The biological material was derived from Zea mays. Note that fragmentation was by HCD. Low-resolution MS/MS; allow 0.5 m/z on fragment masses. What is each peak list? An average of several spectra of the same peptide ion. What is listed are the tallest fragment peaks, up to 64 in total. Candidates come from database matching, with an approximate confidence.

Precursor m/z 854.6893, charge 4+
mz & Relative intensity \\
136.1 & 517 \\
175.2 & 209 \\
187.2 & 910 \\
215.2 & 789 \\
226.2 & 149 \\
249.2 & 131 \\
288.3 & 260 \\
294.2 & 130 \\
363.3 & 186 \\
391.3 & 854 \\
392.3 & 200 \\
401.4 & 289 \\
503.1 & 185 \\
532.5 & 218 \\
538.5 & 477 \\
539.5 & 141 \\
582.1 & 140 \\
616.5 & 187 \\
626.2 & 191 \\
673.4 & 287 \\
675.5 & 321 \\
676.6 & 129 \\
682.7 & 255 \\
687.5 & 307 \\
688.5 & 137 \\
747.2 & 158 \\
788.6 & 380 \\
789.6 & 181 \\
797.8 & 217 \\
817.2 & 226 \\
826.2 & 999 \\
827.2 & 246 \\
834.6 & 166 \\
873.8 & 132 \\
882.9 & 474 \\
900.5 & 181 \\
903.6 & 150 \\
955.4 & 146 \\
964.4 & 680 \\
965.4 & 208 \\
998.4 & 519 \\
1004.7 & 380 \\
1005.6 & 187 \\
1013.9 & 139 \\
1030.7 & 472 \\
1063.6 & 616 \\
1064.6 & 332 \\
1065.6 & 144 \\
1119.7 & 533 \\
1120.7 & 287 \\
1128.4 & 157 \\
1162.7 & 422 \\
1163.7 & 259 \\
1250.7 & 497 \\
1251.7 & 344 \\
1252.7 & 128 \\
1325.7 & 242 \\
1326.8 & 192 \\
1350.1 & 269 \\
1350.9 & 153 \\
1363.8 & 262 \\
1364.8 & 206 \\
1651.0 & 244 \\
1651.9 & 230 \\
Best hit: DVIPPPVPQAFNDVYIGTELMDTDLHHIIR
Reliability: confident, 99%
Other possibilities: none found
Monoisotopic mass: 3414.7282 Da
Intensity explained: 64%
Backbone bonds with an ion: 21 of 29
Peaks accounted for: 136.1 imm(Y), 175.2 y1, 187.2 a2, 215.2 b2, 288.3 y2, 401.4 y3, 503.1 y8 2+, 538.5 y4, 539.5 y4 isotope, 626.2 y10 2+, 675.5 y5, 676.6 y5 isotope, 682.7 y11 2+, 747.2 y12 2+, 788.6 y6, 789.6 y6 isotope, 797.8 y13 2+, 826.2 y14 2+, 882.9 y15 2+, 900.5 y23 3+, 903.6 y7, 964.4 y16 2+, 1004.7 y8, 1005.6 y8 isotope, 1013.9 y17 2+, 1030.7 y27 3+, 1119.7 y9, 1120.7 y9 isotope, 1128.4 y19 2+, 1250.7 y10, 1251.7 y10 isotope, 1350.1 y23 2+, 1363.8 y11, 1364.8 y11 isotope, 1651.0 y14, 1651.9 y14 isotope